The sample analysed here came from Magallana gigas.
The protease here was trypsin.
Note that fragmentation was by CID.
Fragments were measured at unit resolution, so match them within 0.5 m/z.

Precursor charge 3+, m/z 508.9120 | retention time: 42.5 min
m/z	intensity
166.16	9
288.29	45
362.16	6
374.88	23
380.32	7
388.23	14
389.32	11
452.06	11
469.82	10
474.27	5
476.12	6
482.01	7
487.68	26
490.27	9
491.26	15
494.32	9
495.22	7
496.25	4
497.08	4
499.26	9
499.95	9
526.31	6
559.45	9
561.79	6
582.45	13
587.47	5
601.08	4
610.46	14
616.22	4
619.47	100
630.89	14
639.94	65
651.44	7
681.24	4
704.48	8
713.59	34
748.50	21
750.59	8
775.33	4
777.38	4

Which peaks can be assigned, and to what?
y5 at 651.44, y6 at 748.50, y6++ at 374.88, y10++ at 582.45, y11++ at 639.94, y12++ at 713.59, y12+++ at 476.12, b3 at 362.16, b7 at 777.38, b11++ at 616.22, y11-H2O++ at 630.89, b7-H2O++ at 380.32

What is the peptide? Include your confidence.
VM[Oxidation]DAKDTPDELFK [99%]